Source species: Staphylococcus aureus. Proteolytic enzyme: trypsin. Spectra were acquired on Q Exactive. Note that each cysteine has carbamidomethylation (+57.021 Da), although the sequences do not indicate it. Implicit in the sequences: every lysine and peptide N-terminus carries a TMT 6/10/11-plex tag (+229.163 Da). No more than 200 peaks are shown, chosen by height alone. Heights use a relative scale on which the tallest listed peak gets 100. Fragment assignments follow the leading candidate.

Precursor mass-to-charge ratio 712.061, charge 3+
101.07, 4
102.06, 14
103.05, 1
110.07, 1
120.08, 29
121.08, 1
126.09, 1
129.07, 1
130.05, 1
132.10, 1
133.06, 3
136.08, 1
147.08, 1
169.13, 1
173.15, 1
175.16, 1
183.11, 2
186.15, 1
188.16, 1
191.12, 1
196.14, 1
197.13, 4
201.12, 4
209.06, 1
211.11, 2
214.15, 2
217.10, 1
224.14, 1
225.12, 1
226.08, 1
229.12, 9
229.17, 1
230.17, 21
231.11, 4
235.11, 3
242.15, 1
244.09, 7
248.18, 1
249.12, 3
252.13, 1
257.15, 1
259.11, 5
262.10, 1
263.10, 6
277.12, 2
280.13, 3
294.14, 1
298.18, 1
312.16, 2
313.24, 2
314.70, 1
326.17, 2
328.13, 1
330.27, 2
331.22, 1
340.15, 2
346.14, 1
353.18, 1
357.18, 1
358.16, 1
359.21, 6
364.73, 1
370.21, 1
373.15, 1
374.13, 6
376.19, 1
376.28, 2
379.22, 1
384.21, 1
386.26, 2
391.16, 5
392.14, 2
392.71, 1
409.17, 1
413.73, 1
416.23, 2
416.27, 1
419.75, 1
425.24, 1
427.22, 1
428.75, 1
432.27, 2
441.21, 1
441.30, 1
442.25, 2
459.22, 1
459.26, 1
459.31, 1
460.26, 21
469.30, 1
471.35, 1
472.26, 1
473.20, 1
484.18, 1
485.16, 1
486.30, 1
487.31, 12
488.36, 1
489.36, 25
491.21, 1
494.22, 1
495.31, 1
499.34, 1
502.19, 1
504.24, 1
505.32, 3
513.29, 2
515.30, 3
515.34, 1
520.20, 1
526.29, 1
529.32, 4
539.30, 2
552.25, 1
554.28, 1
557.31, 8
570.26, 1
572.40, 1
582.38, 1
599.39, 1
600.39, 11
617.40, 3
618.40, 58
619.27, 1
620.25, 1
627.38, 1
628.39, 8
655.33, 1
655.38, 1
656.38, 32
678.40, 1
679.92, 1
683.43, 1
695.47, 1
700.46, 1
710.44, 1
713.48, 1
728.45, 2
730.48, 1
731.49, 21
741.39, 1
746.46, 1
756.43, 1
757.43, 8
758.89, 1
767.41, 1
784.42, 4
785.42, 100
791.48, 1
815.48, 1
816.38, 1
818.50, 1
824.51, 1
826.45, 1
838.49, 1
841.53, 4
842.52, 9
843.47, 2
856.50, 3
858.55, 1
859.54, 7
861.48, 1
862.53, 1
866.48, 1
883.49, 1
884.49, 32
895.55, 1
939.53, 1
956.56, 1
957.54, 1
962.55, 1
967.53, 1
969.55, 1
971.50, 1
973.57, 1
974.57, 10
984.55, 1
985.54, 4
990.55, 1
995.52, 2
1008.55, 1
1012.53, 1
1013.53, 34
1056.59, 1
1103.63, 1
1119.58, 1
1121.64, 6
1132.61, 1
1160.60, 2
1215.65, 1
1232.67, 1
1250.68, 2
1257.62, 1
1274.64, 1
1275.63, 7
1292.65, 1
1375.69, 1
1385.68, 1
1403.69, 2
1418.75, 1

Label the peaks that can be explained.
y1 132.10
y2 489.36
y3 618.40
y4 731.49
y5 859.54
y6 974.57
y7 1121.64
y8 1250.68
b1 359.21
b2 460.26
b3 557.31
b4 656.38
b5 785.42
b6 884.49
b7 1013.53
b8 1160.60
b9 1275.63
b10 1403.69
y2-H2O 471.35
y3-H2O 600.39
y4-H2O 713.48
y5-H2O 841.53
y5-NH3 842.52
y6-H2O 956.56
y6-NH3 957.54
y7-H2O 1103.63
y8-H2O 1232.67
b2-H2O 442.25
b3-H2O 539.30
b5-H2O 767.41
b6-H2O 866.48
b7-H2O 995.52
b9-H2O 1257.62
b10-H2O 1385.68
a1 331.22
a2 432.27
a3 529.32
a4 628.39
a5 757.43
a6 856.50
a7 985.54
a8 1132.61
a10 1375.69
internal PV-CO 169.13
internal PV 197.13
internal VE-CO 201.12
internal VE-H2O 211.11
internal QI-CO 214.15
internal VE 229.12
internal FD-CO 235.11
internal QI 242.15
internal DQ 244.09
internal EF-CO 249.12
internal EF-H2O 259.11
internal FD 263.10
internal EF 277.12
internal TPV 298.18
internal PVE 326.17
internal EVE-H2O 340.15
internal DQI 357.18
internal EVE 358.16
internal EFD-H2O 374.13
internal VEF 376.19
internal FDQ 391.16
internal EFD 392.14
internal PVEV 425.24
internal TPVE 427.22
internal EK-CO 459.31
internal EK-H2O 469.30
internal EK 487.31
internal VEFD 491.21
internal FDQI 504.24
internal EFDQ 520.20
internal PVEVE 554.28
internal QIEK 728.45
imm Q 101.07
imm E 102.06
imm F 120.08
intact tag 230.17
imm F isotope 121.08

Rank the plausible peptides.
ETPVEVEFDQIEKL
Match confidence: 99%
Lower-ranked matches: nothing close

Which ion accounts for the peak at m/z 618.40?
m/z 618.40 is due to y3, that is, the last 3 residues (EKL), charge 1+.

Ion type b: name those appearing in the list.
b1, b2, b3, b4, b5, b6, b7, b8, b9 and b10.